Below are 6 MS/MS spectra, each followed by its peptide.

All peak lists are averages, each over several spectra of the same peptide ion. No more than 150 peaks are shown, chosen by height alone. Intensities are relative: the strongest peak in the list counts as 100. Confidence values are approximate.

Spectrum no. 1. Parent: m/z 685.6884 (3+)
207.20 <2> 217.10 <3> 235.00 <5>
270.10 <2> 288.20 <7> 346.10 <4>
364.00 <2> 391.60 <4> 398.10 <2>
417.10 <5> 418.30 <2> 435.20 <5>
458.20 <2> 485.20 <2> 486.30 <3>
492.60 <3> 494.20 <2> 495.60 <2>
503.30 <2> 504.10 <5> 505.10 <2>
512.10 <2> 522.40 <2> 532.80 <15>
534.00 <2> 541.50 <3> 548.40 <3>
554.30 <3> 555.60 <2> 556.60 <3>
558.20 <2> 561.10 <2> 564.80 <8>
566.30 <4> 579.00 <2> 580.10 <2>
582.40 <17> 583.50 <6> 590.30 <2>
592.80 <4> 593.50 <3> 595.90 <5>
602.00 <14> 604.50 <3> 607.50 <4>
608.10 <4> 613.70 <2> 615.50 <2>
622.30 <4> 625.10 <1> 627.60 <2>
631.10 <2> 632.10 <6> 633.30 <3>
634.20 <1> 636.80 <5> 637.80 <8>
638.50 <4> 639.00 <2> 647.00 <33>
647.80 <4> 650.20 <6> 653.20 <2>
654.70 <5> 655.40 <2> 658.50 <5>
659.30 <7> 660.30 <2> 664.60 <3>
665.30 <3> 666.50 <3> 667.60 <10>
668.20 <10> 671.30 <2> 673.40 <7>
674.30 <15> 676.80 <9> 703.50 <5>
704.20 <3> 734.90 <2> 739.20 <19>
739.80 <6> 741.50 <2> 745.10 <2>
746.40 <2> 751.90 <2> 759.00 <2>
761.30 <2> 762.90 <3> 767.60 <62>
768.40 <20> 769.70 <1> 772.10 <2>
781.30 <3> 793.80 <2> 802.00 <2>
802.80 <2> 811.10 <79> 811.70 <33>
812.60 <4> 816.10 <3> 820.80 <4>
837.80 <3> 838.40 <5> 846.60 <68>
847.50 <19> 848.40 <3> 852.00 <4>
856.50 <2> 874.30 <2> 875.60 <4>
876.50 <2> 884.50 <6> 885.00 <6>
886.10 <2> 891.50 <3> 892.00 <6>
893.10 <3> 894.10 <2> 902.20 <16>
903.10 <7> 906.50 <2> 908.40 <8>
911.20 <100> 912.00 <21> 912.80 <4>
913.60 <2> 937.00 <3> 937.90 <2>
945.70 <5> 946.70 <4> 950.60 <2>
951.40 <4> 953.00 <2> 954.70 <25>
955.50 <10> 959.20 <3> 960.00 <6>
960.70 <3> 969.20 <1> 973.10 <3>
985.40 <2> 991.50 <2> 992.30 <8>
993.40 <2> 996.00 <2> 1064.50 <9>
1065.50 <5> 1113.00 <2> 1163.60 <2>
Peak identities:
* 288.20 = y2
* 435.20 = b4
* 532.80 = y9 2+
* 554.30 = y4
* 564.80 = y16 3+
* 582.40 = y10 2+
* 602.00 = y17-H2O 3+ or y17-NH3 3+
* 647.00 = y11 2+
* 650.20 = b7
* 739.20 = y13 2+
* 767.60 = y14 2+
* 811.10 = y15 2+
* 846.60 = y16 2+
* 902.20 = y17-H2O 2+
* 911.20 = y17 2+
* 954.70 = y18 2+
* 991.50 = b10
* 1064.50 = y9
* 1065.50 = y9 13C
* 1163.60 = y10
Peptide call: FSEASGAIEVPADKVHELR, high, 99%
Modifications: none
Protein's organism: Escherichia coli

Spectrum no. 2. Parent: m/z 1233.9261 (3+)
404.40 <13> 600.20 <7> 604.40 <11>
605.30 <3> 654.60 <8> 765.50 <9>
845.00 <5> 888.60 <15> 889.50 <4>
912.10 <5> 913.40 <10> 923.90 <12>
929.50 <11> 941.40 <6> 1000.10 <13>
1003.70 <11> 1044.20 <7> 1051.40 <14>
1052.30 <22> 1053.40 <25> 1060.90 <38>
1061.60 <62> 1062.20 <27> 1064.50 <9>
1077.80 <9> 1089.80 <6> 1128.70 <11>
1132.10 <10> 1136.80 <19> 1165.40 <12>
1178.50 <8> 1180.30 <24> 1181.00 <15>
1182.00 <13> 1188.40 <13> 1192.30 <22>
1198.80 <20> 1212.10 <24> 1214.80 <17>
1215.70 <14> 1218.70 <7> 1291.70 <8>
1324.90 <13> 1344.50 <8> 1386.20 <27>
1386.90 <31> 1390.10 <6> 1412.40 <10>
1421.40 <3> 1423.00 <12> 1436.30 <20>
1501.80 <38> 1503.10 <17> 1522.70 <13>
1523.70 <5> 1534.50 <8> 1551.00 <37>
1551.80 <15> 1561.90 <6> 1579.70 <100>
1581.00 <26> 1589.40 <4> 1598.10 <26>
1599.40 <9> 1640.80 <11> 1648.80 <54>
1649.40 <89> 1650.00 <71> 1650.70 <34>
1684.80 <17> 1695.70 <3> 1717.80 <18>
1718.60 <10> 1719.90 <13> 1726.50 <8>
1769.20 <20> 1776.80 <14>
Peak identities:
* 404.40 = y4 or b3
* 600.20 = b5
* 604.40 = y6
* 605.30 = y6 13C
* 888.60 = y9
* 889.50 = y9 13C
* 929.50 = b8
* 1000.10 = b28 3+
* 1003.70 = b19 2+
* 1051.40 = y10
* 1060.90 = b20 2+
* 1089.80 = b21 2+
* 1178.50 = y23 2+
* 1188.40 = b11
* 1344.50 = b12
* 1386.20 = y27 2+
* 1522.70 = y14
* 1523.70 = y14 13C
* 1551.00 = y30 2+
* 1561.90 = y15-H2O
* 1579.70 = y15
* 1589.40 = b30-H2O 2+
* 1598.10 = b30 2+
* 1648.80 = y32 2+ or b31 2+
* 1684.80 = b32 2+
* 1719.90 = b33 2+
Peptide call: C[+57.0215]DKPVVMVGAMRPSTSMSADGPFNLYNAVVTAADK, fairly high, 90%
Modifications: carbamidomethylation on C1
Protein's organism: Escherichia coli

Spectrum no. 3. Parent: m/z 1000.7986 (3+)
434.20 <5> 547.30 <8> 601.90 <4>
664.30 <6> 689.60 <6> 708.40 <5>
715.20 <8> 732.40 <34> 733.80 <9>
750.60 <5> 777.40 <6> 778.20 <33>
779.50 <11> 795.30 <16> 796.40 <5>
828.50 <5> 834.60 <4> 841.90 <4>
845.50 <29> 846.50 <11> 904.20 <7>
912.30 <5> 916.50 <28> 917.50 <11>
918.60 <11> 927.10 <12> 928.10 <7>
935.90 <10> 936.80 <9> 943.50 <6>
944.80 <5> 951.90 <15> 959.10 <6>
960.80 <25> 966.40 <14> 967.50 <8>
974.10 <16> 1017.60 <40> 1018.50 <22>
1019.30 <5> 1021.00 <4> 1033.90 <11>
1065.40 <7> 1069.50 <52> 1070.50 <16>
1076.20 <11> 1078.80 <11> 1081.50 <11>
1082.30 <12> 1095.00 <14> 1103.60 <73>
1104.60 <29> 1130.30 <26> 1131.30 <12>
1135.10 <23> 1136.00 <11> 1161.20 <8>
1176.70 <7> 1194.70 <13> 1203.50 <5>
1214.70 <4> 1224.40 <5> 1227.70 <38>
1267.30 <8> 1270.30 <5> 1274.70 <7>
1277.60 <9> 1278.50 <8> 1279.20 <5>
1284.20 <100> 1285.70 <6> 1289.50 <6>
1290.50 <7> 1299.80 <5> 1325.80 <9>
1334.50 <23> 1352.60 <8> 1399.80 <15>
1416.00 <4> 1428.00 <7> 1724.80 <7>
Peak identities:
* 434.20 = y4
* 547.30 = y5
* 664.30 = b6-H2O
* 732.40 = y7
* 777.40 = b7-H2O
* 795.30 = b7
* 796.40 = b7 13C
* 828.50 = y8-NH3
* 845.50 = y8
* 846.50 = y8 13C
* 916.50 = y9
* 917.50 = y9 13C
* 927.10 = b17-H2O 2+
* 935.90 = b17 2+
* 960.80 = y18 2+
* 966.40 = b9
* 967.50 = b9 13C
* 1017.60 = y10
* 1018.50 = y10 13C
* 1033.90 = b19-H2O 2+
* 1069.50 = b20-H2O 2+
* 1078.80 = b20 2+
* 1081.50 = b10
* 1095.00 = y21-NH3 2+ or y21-H2O 2+
* 1103.60 = y21 2+
* 1135.10 = b21 2+
* 1227.70 = b23 2+
* 1277.60 = y12 or b12
* 1284.20 = b24 2+
* 1325.80 = b25-H2O 2+
* 1334.50 = b25 2+
Peptide call: ADNSM[+15.9949]FIGNDPVTDETM[+15.9949]ITALNALTEGK, fairly high, 90%
Modifications: oxidation on M5 and oxidation on M17
Protein's organism: Escherichia coli

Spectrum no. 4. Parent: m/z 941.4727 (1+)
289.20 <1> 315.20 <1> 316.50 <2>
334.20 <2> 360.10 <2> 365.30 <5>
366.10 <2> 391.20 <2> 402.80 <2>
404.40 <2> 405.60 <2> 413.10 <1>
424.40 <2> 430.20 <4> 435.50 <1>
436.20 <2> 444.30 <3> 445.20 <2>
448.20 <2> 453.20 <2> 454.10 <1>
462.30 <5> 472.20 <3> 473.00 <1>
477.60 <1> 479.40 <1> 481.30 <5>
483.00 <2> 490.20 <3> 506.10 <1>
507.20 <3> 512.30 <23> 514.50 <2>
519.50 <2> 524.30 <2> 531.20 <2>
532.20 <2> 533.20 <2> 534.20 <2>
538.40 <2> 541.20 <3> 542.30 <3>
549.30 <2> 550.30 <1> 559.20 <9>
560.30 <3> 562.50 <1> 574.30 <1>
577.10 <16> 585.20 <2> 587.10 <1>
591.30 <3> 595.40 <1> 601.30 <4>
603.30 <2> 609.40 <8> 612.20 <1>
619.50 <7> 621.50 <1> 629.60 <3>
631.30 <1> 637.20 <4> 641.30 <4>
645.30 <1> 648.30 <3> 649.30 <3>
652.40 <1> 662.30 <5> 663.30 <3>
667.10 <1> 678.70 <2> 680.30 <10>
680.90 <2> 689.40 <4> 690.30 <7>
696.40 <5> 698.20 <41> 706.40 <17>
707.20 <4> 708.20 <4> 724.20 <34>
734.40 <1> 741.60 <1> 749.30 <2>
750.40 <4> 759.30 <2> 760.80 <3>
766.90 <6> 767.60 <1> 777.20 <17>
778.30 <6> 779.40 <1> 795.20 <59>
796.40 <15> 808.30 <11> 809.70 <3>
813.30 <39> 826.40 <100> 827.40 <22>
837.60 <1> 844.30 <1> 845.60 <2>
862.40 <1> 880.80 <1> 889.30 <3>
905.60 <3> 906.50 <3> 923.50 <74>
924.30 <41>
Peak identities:
* 512.30 = y4
* 559.20 = b5-H2O
* 560.30 = b5-H2O 13C
* 577.10 = b5
* 680.30 = y6-H2O
* 698.20 = y6
* 706.40 = b6-H2O
* 724.20 = b6
* 777.20 = b7-H2O
* 778.30 = b7-H2O 13C
* 795.20 = b7
* 808.30 = y7-H2O
* 826.40 = y7
* 827.40 = y7 13C
* 923.50 = precursor-H2O
Peptide call: DKGEFFAK, high, 99%
Modifications: none
Protein's organism: Escherichia coli

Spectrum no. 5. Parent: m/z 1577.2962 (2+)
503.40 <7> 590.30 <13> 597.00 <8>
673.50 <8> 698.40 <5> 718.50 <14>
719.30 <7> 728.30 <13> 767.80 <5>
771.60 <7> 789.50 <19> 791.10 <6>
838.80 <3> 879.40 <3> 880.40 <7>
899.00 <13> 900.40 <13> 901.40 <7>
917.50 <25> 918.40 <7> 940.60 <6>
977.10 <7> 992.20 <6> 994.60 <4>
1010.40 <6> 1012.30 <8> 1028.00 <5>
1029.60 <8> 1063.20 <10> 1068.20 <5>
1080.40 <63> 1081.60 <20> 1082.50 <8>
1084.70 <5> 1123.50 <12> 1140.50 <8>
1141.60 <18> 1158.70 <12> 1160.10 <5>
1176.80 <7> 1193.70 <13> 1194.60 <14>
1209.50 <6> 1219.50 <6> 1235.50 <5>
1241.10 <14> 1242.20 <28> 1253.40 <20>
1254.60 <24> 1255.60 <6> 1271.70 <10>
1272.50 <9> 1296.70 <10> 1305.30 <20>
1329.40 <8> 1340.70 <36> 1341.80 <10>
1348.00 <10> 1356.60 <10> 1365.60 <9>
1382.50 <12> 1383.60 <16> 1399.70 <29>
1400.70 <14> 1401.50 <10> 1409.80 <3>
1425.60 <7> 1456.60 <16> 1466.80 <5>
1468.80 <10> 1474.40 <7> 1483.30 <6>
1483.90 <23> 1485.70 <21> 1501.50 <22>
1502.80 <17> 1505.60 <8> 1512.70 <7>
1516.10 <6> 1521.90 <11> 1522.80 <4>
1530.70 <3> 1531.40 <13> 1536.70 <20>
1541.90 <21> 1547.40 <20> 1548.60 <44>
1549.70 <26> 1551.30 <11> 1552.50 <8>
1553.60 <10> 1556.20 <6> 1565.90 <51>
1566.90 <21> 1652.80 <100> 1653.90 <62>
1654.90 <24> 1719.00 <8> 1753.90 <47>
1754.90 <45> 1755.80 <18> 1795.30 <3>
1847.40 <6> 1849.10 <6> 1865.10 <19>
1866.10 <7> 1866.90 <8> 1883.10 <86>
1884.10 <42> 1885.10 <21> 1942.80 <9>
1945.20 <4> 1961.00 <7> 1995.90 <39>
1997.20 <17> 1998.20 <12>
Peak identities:
* 503.40 = y5
* 590.30 = y6
* 673.50 = b6
* 718.50 = y7
* 789.50 = y8
* 900.40 = b8-NH3 or y9-NH3
* 917.50 = y9 or b8
* 1080.40 = y10
* 1081.60 = y10 13C
* 1140.50 = b10-H2O
* 1141.60 = b10-NH3
* 1158.70 = b10
* 1193.70 = y11
* 1241.10 = y22 2+
* 1254.60 = b11-NH3
* 1255.60 = b11-NH3 13C
* 1271.70 = b11
* 1272.50 = b11 13C
* 1305.30 = y23 2+
* 1340.70 = y12
* 1341.80 = y12 13C
* 1383.60 = b12-NH3
* 1468.80 = y13
* 1483.90 = b13-H2O
* 1512.70 = y27 2+
* 1565.90 = y14
* 1566.90 = y14 13C
* 1652.80 = y15
* 1653.90 = y15 13C
* 1753.90 = y16
* 1754.90 = y16 13C
* 1883.10 = y17
* 1884.10 = y17 13C
* 1961.00 = b17
* 1995.90 = y18
Peptide call: ELNSTQPFQLLETSPQFIYQAQSGLTGR, high, 99%
Modifications: none
Protein's organism: Escherichia coli

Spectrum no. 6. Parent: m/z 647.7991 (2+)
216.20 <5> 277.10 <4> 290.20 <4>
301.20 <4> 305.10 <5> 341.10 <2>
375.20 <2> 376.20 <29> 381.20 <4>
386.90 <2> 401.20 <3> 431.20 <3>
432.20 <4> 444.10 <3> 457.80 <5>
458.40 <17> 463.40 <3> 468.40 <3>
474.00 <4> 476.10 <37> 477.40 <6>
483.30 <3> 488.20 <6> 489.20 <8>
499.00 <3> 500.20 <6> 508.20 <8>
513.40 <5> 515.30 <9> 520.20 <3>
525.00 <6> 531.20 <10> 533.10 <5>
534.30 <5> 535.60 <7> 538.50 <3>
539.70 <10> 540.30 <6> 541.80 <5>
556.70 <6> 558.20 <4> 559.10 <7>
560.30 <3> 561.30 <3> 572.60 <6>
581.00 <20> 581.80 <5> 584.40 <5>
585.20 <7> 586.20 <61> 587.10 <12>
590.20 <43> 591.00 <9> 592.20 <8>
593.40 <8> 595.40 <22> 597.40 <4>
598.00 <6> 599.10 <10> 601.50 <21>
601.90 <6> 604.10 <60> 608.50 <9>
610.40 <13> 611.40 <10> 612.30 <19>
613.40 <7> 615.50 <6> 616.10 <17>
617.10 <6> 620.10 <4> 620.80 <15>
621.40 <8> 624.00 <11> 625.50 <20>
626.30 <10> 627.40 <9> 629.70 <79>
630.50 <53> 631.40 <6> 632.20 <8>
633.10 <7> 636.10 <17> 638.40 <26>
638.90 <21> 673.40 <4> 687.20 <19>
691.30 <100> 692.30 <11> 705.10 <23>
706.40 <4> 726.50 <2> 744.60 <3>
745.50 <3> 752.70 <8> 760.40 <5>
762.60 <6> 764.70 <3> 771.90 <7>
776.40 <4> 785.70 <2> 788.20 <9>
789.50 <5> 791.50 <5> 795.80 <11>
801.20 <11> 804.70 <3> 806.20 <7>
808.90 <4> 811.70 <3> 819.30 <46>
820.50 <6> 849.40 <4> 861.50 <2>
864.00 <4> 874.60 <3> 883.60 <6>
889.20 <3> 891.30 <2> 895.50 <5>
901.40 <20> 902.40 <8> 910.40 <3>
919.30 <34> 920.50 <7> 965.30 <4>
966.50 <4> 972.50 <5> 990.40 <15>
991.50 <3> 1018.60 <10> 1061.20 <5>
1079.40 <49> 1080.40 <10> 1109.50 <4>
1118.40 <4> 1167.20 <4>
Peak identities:
* 305.10 = y4
* 376.20 = y5
* 476.10 = b5
* 489.20 = y6
* 533.10 = b6
* 586.20 = b7-H2O
* 587.10 = b7-H2O 13C
* 590.20 = y7
* 604.10 = b7
* 638.90 = precursor-H2O 2+
* 687.20 = b8-H2O
* 691.30 = y8
* 692.30 = y8 13C
* 705.10 = b8
* 788.20 = b9-H2O
* 806.20 = b9
* 819.30 = y10
* 901.40 = b10-H2O
* 902.40 = b10-H2O 13C
* 919.30 = b10
* 990.40 = b11
* 991.50 = b11 13C
* 1079.40 = y12
* 1080.40 = y12 13C
Peptide call: GGTPYGATTIAGGDG, high, 99%
Modifications: none
Protein's organism: Escherichia coli

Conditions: The sample material stems from Escherichia coli. The experiment used CID for fragmentation. Low-resolution MS/MS; allow 0.5 m/z on fragment masses.